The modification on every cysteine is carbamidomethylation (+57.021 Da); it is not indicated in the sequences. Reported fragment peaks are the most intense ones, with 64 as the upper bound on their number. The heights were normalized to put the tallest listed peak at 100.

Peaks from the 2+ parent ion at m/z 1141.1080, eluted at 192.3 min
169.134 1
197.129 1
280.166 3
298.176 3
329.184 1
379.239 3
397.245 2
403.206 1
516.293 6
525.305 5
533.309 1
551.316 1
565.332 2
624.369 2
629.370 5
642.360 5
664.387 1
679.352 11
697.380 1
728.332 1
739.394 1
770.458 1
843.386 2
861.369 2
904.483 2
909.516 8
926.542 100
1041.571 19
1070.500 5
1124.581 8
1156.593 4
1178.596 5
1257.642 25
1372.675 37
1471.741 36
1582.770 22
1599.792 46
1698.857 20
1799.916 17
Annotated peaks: internal PV-CO at 169.134; internal PV at 197.129; internal PVT-H2O at 280.166; internal PVT at 298.176; internal TVQ at 329.184; internal PVTV at 397.245; y3 at 403.206; y4 at 516.293; internal PVTVQ at 525.305; b6-H2O at 565.332; internal PVTVQV at 624.369; y5 at 629.370; y8-NH3 at 909.516; y8 at 926.542; y9 at 1041.571; y10 at 1156.593; y11 at 1257.642; y12 at 1372.675; y13 at 1471.741; y14-NH3 at 1582.770; y14 at 1599.792; y15 at 1698.857; y16 at 1799.916
Best hit: TALPVTVQVDTDDPSLILNNR
Estimated confidence: secure
Modified residues: none | Precursor error: +2.3 ppm | Explained intensity: 88% | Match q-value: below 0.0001 | Protein match: Bacterial alpha-2-macroglobulin MG10 domain-containing protein (BN1205_038390, B9QNR2) | Location: 2091-2111 | Organism: Toxoplasma gondii | Neutral mass: 2280.201 Da

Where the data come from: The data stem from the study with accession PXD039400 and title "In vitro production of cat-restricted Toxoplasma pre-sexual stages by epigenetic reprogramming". Organisms in this study: Homo sapiens and Toxoplasma gondii RH. Sample details: strain: RH AP2XII-1 mAID / AP2XI-2 mAID; material: infected human foreskin fibroblast cells; genotype: AP2XII-1 and AP2XI-2 conditional double knockdown (auxin-inducible degron); treatment: indole-3-acetic acid (AP2 depletion); time: 48 h; medium: DMEM with 10% fetal bovine serum. The protease used was trypsin. Instrument | Q Exactive HF.